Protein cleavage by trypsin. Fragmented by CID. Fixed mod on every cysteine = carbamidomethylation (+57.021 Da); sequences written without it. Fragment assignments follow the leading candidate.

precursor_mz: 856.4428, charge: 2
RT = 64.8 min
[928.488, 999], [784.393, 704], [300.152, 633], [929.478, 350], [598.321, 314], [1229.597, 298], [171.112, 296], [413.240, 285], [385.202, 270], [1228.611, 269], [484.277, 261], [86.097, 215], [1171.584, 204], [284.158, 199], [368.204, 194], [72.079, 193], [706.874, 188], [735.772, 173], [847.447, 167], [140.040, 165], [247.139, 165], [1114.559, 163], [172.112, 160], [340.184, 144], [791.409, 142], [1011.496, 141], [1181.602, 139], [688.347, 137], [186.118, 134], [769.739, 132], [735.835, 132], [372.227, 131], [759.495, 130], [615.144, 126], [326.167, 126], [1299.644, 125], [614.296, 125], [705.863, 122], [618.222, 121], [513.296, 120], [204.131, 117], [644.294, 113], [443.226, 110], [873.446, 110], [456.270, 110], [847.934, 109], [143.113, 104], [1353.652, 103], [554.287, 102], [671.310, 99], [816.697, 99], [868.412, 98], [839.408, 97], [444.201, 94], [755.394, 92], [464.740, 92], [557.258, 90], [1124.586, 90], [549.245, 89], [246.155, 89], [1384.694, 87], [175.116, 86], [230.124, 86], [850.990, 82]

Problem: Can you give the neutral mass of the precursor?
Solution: The expression (m/z − 1.00728) × 2 evaluates to 1710.871 Da.

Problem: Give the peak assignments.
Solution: 72.079 V immonium, 86.097 L/I immonium, 171.112 b2+, 175.116 y1+, 246.155 y2+, 300.152 b3+, 413.240 b4+, 464.740 y8++, 484.277 b5+, 598.321 b7+, 706.874 y13++, 784.393 b8+, 847.447 prec-H2O++, 847.934 prec-NH3++, 928.488 y8+, 1114.559 y9+, 1171.584 y10+, 1228.611 y11+, 1299.644 y12+, 1353.652 b13+

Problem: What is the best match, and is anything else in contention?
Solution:
1. AVELAGGWPSQEQIAR | high, 99%

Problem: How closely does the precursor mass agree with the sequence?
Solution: The expected m/z is 856.4417, making the error +1.2 ppm.

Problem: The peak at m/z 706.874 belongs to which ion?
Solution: The signal at m/z 706.874 corresponds to y13++, namely the last 13 residues (LAGGWPSQEQIAR), charge 2+.